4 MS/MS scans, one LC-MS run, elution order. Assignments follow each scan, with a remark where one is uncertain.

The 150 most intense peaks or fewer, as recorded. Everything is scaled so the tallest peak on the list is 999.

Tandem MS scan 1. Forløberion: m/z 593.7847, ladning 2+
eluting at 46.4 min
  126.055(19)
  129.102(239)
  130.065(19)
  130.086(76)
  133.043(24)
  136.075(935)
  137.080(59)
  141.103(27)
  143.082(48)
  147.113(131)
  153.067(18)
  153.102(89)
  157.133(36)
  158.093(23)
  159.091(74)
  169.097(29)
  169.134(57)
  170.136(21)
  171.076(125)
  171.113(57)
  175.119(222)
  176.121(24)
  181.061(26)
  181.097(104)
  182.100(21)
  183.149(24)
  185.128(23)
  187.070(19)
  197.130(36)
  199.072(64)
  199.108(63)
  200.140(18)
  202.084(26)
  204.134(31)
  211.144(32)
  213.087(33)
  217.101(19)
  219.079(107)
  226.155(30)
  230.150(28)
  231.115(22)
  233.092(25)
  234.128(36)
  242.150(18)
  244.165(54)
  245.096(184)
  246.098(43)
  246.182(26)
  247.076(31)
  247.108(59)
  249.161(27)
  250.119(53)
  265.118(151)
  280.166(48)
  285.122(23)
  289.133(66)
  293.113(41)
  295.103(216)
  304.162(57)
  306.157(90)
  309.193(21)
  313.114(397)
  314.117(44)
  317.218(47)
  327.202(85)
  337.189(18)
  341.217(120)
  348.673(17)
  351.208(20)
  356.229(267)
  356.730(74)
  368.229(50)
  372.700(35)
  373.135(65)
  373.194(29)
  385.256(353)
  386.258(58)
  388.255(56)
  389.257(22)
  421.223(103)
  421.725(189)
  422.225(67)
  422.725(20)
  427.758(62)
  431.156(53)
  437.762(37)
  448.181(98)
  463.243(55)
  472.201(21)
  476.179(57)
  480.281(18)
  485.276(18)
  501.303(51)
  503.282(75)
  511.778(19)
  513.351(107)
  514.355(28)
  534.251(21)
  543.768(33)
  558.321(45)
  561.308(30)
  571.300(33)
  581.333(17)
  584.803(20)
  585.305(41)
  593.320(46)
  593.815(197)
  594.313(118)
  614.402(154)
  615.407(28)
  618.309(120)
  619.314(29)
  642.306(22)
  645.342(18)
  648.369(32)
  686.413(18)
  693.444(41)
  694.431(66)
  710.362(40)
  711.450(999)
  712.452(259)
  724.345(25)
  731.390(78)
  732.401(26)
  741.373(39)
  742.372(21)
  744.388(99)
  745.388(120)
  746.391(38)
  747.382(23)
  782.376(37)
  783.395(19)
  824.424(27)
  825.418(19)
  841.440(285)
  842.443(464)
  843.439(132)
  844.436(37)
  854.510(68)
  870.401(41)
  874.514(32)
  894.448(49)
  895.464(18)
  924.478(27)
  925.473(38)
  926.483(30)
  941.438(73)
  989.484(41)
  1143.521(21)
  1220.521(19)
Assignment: EYYLN(deam)EQVK [strong]
Share of listed intensity explained: 20%; Protein match: Lon protease (lon, Q1LM64)
Fragment assignments: {"147.113": "y1 +K", "246.182": "y2 +V", "503.282": "y4 +EQ", "618.309": "y5 +N(deam)", "731.390": "y6 +L", "894.448": "y7 +Y", "293.113": "b2 +EY", "129.102": "y1-H2O", "130.086": "y1-NH3", "356.229": "y3-H2O", "485.276": "y4-H2O", "265.118": "a2", "136.075": "imm. Y", "137.080": "imm. Y+i", "619.314": "y5+i"}

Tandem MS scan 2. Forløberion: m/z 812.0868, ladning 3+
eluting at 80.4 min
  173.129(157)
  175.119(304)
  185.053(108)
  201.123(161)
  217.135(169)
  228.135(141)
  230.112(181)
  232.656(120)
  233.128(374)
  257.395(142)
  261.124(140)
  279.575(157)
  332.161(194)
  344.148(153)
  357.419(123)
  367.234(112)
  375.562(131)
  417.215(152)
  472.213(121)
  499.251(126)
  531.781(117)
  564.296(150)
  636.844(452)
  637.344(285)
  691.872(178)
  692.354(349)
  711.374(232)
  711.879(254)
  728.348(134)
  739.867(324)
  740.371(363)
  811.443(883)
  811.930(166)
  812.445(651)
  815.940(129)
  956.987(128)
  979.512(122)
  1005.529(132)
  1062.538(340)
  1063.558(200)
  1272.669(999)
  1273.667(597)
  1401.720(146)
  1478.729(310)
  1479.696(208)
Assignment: STGPYSLVTQQPLGGK(cam)AQFGGQR [weak]
Fragment assignments: {"175.119": "y1 +R", "417.215": "y4 +GGQ", "564.296": "y5 +F", "692.354": "y6 +Q", "1005.529": "y9 +GK(cam)A", "1062.538": "y10 +G", "531.781": "y10²⁺", "1272.669": "y12 +PL", "636.844": "y12²⁺", "228.135": "internal-LGG", "637.344": "y12²⁺+i", "1273.667": "y12+i"}

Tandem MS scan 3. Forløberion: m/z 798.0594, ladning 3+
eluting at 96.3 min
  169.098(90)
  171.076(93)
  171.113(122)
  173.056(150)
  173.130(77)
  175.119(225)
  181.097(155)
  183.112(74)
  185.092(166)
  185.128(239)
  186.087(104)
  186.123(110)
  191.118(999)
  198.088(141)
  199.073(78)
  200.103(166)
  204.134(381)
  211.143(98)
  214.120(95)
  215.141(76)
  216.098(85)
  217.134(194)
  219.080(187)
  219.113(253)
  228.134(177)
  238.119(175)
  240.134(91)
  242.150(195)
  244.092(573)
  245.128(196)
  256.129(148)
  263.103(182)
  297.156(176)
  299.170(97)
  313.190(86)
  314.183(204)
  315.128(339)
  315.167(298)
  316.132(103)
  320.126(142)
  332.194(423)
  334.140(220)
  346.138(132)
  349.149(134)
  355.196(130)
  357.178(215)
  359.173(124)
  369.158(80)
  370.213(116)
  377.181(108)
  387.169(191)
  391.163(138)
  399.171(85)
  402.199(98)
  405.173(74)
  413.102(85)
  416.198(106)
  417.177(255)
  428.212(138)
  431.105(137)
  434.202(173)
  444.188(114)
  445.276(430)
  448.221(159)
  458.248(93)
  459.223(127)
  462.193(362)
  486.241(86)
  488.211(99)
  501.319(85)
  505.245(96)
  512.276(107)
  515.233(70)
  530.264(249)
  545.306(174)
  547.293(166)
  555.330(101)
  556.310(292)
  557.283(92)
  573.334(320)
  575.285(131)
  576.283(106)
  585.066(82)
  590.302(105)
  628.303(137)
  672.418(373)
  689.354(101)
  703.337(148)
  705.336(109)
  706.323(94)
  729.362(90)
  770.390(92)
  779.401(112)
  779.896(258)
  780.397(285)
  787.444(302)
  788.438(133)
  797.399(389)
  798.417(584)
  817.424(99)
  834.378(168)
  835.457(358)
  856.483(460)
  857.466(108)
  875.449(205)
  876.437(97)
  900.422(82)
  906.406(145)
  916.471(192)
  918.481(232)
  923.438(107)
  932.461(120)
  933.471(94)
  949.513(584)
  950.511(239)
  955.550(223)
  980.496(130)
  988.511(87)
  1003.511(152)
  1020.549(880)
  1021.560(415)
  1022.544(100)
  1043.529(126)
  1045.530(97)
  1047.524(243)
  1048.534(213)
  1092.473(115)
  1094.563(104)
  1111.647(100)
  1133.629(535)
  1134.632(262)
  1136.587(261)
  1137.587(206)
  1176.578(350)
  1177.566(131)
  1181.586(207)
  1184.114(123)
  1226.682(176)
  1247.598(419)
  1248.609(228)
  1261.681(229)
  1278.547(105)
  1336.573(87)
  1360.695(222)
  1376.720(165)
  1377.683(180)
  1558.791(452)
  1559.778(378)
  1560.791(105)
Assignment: MPSAVGYQPTLAEEMGK(cam)LQER [strong]
Share of listed intensity explained: 16%; Protein match: ATP synthase subunit beta (atpD, Q1LHL0)
Fragment assignments: {"175.119": "y1 +R", "545.306": "y4 +LQE", "787.444": "y6 +GK(cam)", "918.481": "y7 +M", "1047.524": "y8 +E", "1176.578": "y9 +E", "1247.598": "y10 +A", "1360.695": "y11 +L", "1558.791": "y13 +PT", "779.896": "y13²⁺", "1003.511": "y17²⁺", "387.169": "b4", "486.241": "b5 +V", "706.323": "b7 +GY", "834.378": "b8 +Q", "916.471": "y15-H2O²⁺", "369.158": "b4-H2O", "359.173": "a4", "780.397": "y13²⁺+i", "1048.534": "y8+i", "1248.609": "y10+i"}

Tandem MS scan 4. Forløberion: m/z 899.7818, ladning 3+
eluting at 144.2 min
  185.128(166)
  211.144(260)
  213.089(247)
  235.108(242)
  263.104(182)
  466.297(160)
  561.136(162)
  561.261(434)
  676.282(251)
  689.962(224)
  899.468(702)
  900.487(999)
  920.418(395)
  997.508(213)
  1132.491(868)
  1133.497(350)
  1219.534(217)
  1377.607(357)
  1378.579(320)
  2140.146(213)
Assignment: LALDLEAN(deam)GVPIIGTSPDMIDAAEDR [strong]
Share of listed intensity explained: 54%; Protein match: Carbamoyl phosphate synthase large chain (carB, Q1LLA4)
Fragment assignments: {"561.261": "y5", "676.282": "y6 +D", "920.418": "y8 +MI", "1132.491": "y10 +PD", "1219.534": "y11 +S", "1377.607": "y13 +GT", "185.128": "b2 +LA", "997.508": "b10", "211.144": "internal-PI", "213.089": "internal-PD", "1133.497": "y10+i"}

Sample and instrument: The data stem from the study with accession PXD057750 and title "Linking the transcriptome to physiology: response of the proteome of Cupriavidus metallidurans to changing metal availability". Taxon: Cupriavidus metallidurans CH34. Sample conditions: medium: Tris-buffered mineral salt medium with sodium gluconate. The peptides result from digestion with trypsin. The fragmentation method was HCD, and the measurements were made on Orbitrap Exploris 480.